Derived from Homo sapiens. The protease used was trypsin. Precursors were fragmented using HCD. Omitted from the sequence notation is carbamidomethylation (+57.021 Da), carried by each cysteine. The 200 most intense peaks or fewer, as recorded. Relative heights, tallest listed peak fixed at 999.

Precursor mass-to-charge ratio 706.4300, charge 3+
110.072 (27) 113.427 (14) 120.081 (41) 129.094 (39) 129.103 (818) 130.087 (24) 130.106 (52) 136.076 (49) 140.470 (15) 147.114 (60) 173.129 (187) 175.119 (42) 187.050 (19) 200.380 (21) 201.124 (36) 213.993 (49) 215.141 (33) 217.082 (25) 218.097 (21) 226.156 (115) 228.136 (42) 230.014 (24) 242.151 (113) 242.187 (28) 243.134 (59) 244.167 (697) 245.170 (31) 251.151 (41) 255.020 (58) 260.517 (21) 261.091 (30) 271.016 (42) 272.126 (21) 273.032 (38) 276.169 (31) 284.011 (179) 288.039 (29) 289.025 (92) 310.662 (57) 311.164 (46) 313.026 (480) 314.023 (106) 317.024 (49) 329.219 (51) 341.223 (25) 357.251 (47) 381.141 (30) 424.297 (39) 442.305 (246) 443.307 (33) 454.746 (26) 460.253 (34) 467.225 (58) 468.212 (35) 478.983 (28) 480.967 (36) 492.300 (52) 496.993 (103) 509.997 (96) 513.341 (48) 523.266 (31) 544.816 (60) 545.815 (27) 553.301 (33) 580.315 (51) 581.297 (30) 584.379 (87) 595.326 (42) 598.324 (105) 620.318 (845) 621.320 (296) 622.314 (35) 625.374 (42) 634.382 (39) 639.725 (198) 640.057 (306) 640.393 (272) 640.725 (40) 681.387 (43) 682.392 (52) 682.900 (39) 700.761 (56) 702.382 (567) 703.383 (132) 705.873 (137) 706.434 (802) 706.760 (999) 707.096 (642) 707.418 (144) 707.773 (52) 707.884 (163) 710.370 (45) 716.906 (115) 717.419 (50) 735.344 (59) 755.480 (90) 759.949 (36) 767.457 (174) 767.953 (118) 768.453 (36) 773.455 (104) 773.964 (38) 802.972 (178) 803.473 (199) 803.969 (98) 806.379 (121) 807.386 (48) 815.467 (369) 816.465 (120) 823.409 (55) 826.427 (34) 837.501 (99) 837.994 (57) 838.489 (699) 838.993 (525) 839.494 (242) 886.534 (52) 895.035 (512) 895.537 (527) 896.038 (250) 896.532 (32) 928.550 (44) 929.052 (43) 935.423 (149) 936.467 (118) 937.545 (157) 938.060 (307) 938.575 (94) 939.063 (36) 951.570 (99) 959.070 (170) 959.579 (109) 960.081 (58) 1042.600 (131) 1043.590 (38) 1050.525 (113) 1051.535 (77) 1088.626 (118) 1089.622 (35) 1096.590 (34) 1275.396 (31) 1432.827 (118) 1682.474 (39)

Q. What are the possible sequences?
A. SLKIAAGIFKHLKESHLPK
Certainty: 0.99

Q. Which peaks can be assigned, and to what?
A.
* 110.07 = immonium H
* 120.08 = immonium F
* 129.10 = y1-H2O
* 130.09 = y1-NH3
* 130.11 = y1-H2O isotope
* 147.11 = y1
* 173.13 = a2
* 201.12 = b2
* 226.16 = y2-H2O
* 242.15 = internal AGI
* 244.17 = y2
* 245.17 = y2 isotope
* 329.22 = b3
* 357.25 = y3
* 424.30 = b4-H2O
* 442.31 = b4
* 443.31 = b4 isotope
* 467.23 = internal ESHL
* 513.34 = b5
* 544.82 = y9^2
* 584.38 = b6
* 639.73 = y17^3
* 640.06 = y17^3 isotope
* 640.39 = y17^3 2nd isotope
* 640.73 = y17^3 3rd isotope
* 682.39 = y11^2
* 682.90 = y11^2 isotope
* 700.76 = precursor-NH3^3
* 767.46 = y13^2
* 767.95 = y13^2 isotope
* 768.45 = y13^2 2nd isotope
* 802.97 = y14^2
* 803.47 = b15-H2O^2
* 803.97 = b15-H2O^2 isotope
* 838.49 = y7
* 839.49 = y7 isotope
* 895.04 = y16^2
* 895.54 = y16^2 isotope
* 896.04 = y16^2 2nd isotope
* 896.53 = y16^2 3rd isotope
* 928.55 = b17-H2O^2
* 929.05 = b17-H2O^2 isotope
* 937.55 = b17^2
* 951.57 = y8
* 959.07 = y17^2
* 959.58 = y17^2 isotope
* 960.08 = y17^2 2nd isotope
* 1088.63 = y9
* 1089.62 = y9 isotope